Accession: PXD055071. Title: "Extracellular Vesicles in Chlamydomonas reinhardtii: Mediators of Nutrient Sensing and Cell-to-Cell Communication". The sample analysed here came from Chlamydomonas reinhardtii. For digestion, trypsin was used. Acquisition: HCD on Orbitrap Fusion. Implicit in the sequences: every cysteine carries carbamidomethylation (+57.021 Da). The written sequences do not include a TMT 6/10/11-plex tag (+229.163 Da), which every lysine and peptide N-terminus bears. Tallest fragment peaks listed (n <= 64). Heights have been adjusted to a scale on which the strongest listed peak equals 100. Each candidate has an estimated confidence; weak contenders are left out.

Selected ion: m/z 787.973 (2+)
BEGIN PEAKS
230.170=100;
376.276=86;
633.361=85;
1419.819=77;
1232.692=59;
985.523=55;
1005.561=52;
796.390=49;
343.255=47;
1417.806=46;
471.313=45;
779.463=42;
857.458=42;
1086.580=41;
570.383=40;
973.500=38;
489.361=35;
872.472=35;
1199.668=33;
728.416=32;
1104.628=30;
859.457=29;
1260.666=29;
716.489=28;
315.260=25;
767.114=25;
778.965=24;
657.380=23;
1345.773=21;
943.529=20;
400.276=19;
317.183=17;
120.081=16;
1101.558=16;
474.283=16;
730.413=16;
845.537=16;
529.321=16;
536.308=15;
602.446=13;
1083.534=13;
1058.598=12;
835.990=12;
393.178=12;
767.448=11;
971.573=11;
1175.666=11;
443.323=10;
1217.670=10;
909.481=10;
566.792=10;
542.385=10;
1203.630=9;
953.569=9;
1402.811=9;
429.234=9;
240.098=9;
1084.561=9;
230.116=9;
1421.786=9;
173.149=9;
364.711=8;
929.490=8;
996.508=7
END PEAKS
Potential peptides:
1) LGAVCENLLK (prob. 0.99)
Modifications: only the fixed ones | Theoretical neutral mass: 1573.9267 Da | Share of listed intensity explained: 50% | Bonds covered: 9 of 9 | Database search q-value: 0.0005 | Taxon: Chlamydomonas reinhardtii | Neutral mass: 1573.931 Da
Fragment annotation:
230.17 intact tag
315.26 a(1)
343.26 b(1)
376.28 y(1)
400.28 b(2)
443.32 a(3)
471.31 b(3)
489.36 y(2)
542.39 a(4)
570.38 b(4)
602.45 y(3)
716.49 y(4)
730.41 b(5)
778.97 precursor-H2O^2
779.46 precursor-NH3^2
845.54 y(5)
859.46 b(6)
973.50 b(7)
1005.56 y(6)
1086.58 b(8)
1104.63 y(7)
1175.67 y(8)
1199.67 b(9)
1232.69 y(9)